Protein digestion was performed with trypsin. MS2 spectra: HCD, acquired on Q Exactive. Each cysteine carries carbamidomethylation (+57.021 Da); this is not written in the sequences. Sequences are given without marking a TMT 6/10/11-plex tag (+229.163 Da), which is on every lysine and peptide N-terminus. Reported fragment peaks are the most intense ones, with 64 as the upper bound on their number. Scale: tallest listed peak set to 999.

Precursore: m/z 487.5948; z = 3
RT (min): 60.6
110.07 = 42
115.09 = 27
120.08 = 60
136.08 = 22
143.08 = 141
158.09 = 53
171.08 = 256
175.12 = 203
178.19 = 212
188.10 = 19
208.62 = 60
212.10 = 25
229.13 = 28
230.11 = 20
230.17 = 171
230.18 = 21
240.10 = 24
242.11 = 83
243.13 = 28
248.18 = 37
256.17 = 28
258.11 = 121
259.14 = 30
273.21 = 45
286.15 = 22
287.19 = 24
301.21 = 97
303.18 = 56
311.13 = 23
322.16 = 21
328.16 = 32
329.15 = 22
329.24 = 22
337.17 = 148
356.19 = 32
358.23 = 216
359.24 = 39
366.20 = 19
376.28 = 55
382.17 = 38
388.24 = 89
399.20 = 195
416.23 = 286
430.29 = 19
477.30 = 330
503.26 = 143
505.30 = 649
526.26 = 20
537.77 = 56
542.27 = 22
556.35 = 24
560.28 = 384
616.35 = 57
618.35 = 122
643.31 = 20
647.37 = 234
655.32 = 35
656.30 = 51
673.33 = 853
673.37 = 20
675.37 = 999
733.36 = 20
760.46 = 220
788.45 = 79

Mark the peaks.
120.08 is immonium F; 143.08 is internal P(ox)G-CO; 158.09 is y1-NH3; 171.08 is internal P(ox)G; 175.12 is y1; 208.62 is y4²⁺; 229.13 is y2-NH3; 230.17 is cleaved tag; 240.10 is internal P(ox)GS-H2O; 242.11 is internal P(ox)GA; 243.13 is y5-H2O²⁺; 258.11 is internal P(ox)GS; 273.21 is a1; 286.15 is y3-NH3; 301.21 is b1; 303.18 is y3; 328.16 is y7-H2O²⁺; 329.15 is internal SP(ox)GA; 337.17 is y7²⁺; 358.23 is b2; 399.20 is y4-NH3; 416.23 is y4; 477.30 is a3; 503.26 is y5; 505.30 is b3; 542.27 is y6-H2O; 560.28 is y6; 618.35 is b4; 647.37 is a5; 655.32 is y7-H2O; 656.30 is y7-NH3; 673.33 is y7; 675.37 is b5; 760.46 is a6; 788.45 is b6

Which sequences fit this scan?
AGFP(ox)GLP(ox)GSP(ox)GAR (prob. 90%)

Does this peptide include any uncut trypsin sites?
Zero missed sites.